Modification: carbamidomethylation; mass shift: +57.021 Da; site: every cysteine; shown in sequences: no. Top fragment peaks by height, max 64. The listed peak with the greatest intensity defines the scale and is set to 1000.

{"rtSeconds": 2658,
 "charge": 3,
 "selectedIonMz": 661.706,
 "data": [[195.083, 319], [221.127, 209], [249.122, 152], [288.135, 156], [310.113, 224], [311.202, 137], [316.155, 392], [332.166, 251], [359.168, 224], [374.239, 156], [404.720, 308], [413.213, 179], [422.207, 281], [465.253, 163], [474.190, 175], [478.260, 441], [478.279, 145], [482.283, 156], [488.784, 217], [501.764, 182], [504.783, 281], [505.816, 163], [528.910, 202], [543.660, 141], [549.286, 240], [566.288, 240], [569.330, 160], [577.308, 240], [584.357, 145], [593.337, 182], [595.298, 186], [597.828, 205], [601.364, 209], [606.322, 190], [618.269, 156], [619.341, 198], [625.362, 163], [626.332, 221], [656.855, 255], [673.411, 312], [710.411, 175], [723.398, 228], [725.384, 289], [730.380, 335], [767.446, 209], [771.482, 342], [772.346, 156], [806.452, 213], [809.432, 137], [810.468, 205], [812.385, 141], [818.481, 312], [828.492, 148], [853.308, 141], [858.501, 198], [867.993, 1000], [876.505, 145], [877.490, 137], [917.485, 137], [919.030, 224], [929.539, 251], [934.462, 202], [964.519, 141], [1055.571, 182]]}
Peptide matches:
1. FTTGAVGHALVASVAQVNLK - probable, 90%
Monoisotopic mass: 1982.0949 Da | Explained intensity: 17% | Bond coverage: 5 of 19 | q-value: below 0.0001 | Source protein: TonB-dependent receptor (CCNA_03023, A0A0H3CAJ6) | Position in protein: 362-381 | Species: Caulobacter vibrioides
Annotated peaks: 221.127 = a2; 249.122 = b2; 374.239 = y3; 413.213 = int(AQVN); 601.364 = y5; 858.501 = y8; 867.993 = y18++; 929.539 = y9

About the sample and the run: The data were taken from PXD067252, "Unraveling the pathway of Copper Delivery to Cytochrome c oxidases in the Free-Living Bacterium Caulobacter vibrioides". Sample source (organism): Caulobacter vibrioides NA1000. Sample conditions: strain: NA1000; material: whole cells. Digest: trypsin. The experiment used timsTOF Pro as its mass spectrometer.